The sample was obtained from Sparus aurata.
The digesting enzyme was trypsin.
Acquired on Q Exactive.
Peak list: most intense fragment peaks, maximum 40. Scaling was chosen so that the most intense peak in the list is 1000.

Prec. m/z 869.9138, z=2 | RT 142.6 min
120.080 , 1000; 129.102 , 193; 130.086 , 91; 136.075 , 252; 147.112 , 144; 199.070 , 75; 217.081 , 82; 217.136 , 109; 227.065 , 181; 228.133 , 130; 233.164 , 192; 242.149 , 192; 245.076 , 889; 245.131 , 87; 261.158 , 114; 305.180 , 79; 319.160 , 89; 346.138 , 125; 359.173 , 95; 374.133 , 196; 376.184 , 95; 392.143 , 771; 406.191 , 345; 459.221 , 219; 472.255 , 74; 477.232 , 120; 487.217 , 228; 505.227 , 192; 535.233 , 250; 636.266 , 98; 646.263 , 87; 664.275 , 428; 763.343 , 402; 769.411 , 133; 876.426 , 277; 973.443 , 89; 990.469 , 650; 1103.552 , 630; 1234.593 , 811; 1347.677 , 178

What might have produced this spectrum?
- EDFIMLNLVEESGDK (99%)

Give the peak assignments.
imm(F) at 120.080, b2 at 245.076, y11 at 1234.593, b3 at 392.143, y9 at 990.469, y10 at 1103.552, y6 at 664.275, y7 at 763.343, y4 at 406.191, y8 at 876.426, y5 at 535.233, b4-18 at 487.217, b3-18 at 374.133, y1-18 at 129.102, internal FI-28 at 233.164, b4 at 505.227, b2-18 at 227.065, y12 at 1347.677, y1 at 147.112, internal LN at 228.133, a4 at 477.232, internal FI at 261.158, internal IM-28 at 217.136, b5 at 636.266, internal DFI at 376.184, internal MLN at 359.173, y1-17 at 130.086, y9-17 at 973.443, y3 at 319.160, internal IM at 245.131, y6-18 at 646.263, a2 at 217.081, internal IMLN at 472.255

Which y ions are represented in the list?
y1, y3, y4, y5, y6, y7, y8, y9, y10, y11 and y12.

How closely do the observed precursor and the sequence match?
m/z calculated: 869.9138. Resulting error: 0.0 ppm.

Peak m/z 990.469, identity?
mz=990.469; ion=y9; description=the last 9 residues (NLVEESGDK), charge 1+

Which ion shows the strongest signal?
m/z 120.080: imm(F), the immonium ion of phenylalanine.